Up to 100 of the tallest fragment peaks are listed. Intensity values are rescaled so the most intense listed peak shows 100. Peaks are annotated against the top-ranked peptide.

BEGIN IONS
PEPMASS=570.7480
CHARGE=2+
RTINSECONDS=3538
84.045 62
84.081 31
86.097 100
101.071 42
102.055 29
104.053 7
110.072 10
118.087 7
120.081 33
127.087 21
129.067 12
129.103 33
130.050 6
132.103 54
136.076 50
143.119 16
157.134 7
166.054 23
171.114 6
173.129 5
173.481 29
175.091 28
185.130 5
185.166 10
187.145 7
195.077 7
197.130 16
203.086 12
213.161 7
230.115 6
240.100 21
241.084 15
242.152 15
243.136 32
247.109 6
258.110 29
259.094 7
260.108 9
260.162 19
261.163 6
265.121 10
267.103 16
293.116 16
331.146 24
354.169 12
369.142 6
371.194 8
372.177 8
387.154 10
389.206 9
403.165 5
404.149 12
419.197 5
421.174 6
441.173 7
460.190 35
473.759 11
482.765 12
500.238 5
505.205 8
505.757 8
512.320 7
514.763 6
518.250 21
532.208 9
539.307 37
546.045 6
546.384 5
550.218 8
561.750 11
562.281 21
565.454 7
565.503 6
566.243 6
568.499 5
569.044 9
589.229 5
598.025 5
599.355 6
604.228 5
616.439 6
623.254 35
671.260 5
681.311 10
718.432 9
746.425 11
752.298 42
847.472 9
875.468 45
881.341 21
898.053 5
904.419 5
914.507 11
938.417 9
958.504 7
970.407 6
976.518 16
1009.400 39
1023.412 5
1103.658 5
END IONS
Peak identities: {"84.045": "imm E-H2O", "86.097": "imm L/I", "101.071": "imm Q", "102.055": "imm E", "104.053": "imm M", "132.103": "y1", "136.076": "imm Y", "175.091": "a2", "203.086": "b2", "242.152": "y2-H2O", "243.136": "y2-NH3", "260.162": "y2", "331.146": "b3", "369.142": "int EEQ-H2O", "371.194": "y3-H2O", "372.177": "y3-NH3", "387.154": "int EEQ", "389.206": "y3", "403.165": "int QEY-H2O", "421.174": "int QEY", "460.190": "b4", "500.238": "y4-H2O", "518.250": "y4", "550.218": "int QEYE", "561.750": "prec-H2O(2+)", "623.254": "b5", "681.311": "y5", "752.298": "b6", "881.341": "b7", "938.417": "y7", "1009.400": "b8"}
Proposed sequence: AMQEYEEQL (0.99)
Mods: none | Precursor mass error: +0.8 ppm | Protein's organism: Homo sapiens | Order not fixed by the main ion series: A1-M2

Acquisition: Species: Homo sapiens. Sample conditions: run type: fraction series; strain: SK-N-MC expressing HLA-A*02:01; material: cells; health: Ewing sarcoma; treatment: interferon gamma; dose: 100 IU/mL; time: 24 h; extract: HLA class I peptides (bb7.2 immunoprecipitation); fraction: 5. Undigested sample; no protease applied. Fragment spectra were generated by HCD and measured on Orbitrap Fusion.